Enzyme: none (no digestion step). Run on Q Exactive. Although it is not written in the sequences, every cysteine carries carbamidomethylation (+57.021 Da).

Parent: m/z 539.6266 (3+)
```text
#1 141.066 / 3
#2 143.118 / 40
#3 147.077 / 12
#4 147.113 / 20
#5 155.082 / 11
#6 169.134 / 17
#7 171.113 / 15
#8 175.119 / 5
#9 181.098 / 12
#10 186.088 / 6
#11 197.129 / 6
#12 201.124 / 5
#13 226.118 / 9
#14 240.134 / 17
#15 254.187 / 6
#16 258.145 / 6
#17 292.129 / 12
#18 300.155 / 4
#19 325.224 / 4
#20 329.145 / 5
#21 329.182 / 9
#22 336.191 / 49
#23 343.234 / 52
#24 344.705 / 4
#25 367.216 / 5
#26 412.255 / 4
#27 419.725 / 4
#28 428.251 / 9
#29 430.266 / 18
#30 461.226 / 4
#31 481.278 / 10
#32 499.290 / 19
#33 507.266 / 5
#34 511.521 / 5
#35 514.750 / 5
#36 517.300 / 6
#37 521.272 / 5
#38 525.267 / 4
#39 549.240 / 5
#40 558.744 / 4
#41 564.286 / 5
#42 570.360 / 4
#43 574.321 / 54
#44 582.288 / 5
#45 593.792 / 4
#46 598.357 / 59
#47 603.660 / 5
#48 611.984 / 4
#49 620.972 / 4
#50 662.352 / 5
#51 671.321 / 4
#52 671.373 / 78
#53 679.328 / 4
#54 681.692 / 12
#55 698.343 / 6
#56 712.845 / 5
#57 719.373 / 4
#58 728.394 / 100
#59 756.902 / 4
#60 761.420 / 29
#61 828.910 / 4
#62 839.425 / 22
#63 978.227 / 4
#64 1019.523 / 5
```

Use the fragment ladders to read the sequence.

Charge 3+ and m/z 539.6266 put the neutral mass of the precursor at 1615.858 Da.

The y ladder begins at 19.018 (water plus a proton) and is read from the C-terminus:
y1 147.113: +128.095 = K
y3 343.234: +196.121 = a gap that could be P + V
y4 430.266: +87.032 = S
y5 517.300: +87.034 = S
y6 574.321: +57.021 = G
y7 671.373: +97.052 = P
y8 728.394: +57.021 = G
y10 1019.523: +291.129 = a gap that could be Q + Y
The whole peptide (MH+) lies 597.34 above the last y ion, matching a gap, not read here

With a proton (1.007) as the starting point, the b ladder from the N-terminus reads:
b2 171.113: +170.106 = a gap that could be A + V, or G + L/I
b3 300.155: +129.042 = E
b4 428.251: +128.096 = K
b5 499.290: +71.039 = A
b6 598.357: +99.067 = V
b7 761.420: +163.063 = Y

From b 761.420, y 728.394 and the neutral mass: 128.06 = Q

The steps fix [gap 170.106]EKAVYQGPGSS[gap 196.121]K, where a mass stands for residues that they leave open.

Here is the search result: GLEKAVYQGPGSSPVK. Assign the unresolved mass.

GL weighs 170.106, for the gap of 170.106.
PV weighs 196.121, for the gap of 196.121.
The peptide's calculated mass is 1615.857 Da.

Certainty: 0.99
Assignments:
- a2, 143.118
- y1, 147.113
- internal-GP, 155.082
- internal-PV-CO, 169.134
- b2, 171.113
- internal-QG, 186.088
- internal-PV, 197.129
- internal-EK-H2O, 240.134
- internal-EK, 258.145
- internal-YQ, 292.129
- b3, 300.155
- y3-H2O, 325.224
- internal-PGSS, 329.145
- internal-EKA, 329.182
- y7++, 336.191
- y3, 343.234
- y4-H2O, 412.255
- y9-H2O++, 419.725
- b4, 428.251
- y4, 430.266
- b5-H2O, 481.278
- b5, 499.290
- y5, 517.300
- internal-PGSSPV, 525.267
- a6, 570.360
- y6, 574.321
- b6, 598.357
- y7, 671.373
- y8, 728.394
- b7, 761.420
- y9-NH3, 839.425
- y10, 1019.523